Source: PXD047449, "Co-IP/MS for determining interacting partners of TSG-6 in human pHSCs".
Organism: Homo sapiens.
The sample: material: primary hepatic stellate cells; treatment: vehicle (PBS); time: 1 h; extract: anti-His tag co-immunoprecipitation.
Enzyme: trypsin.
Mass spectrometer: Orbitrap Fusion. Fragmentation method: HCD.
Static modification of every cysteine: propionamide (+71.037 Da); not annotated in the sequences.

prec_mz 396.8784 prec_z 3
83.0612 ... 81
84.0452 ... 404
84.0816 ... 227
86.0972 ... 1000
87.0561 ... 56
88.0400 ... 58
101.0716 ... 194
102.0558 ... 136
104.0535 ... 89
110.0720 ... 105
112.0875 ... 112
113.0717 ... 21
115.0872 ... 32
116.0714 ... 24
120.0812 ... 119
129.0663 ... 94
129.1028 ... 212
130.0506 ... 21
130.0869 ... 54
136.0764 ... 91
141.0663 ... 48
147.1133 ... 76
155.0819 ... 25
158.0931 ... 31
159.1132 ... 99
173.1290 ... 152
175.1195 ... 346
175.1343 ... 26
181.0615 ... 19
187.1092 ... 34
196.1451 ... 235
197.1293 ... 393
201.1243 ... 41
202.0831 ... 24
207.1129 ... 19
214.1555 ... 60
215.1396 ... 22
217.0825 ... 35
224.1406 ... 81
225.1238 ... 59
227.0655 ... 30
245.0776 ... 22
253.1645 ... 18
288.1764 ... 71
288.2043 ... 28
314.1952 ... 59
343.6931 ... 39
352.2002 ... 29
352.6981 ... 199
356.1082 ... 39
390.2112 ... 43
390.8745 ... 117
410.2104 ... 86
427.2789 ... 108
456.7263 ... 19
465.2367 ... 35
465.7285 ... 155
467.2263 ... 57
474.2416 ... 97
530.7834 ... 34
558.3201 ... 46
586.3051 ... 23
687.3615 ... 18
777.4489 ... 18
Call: QLQDEMLRR
Reliability: high, 99%
Other contenders: none close
Mods: none | Calculated mass: 1187.6081 Da | Bonds covered: 6 of 8 | Source protein: Prelamin-A/C (LMNA, P02545) | Protein positions: 182-190 | Order taken from the database: M6-R8
Peaks accounted for: {"y1+": 175.12, "y4++": 288.18, "y5++": 352.70, "y6++": 410.21, "y7++": 474.24, "y8++": 530.78, "y1-NH3+": 158.09, "y2-NH3+": 314.20, "y3-NH3+": 427.28, "y4-NH3+": 558.32, "y5-NH3+": 687.36, "y5-H2O++": 343.69, "y7-H2O++": 465.24, "y7-NH3++": 465.73, "b2-H2O+": 224.14, "b2-NH3+": 225.12, "b3-H2O+": 352.20, "b4-H2O+": 467.23, "a1+": 101.07, "a2+": 214.16, "precursor-H2O+++": 390.87, "DE-CO internal": 217.08, "DE-H2O internal": 227.07, "DE internal": 245.08, "imm E-H2O": 84.05, "imm L/I": 86.10, "imm D": 88.04, "imm E": 102.06, "imm M": 104.05, "imm R-NH3": 112.09}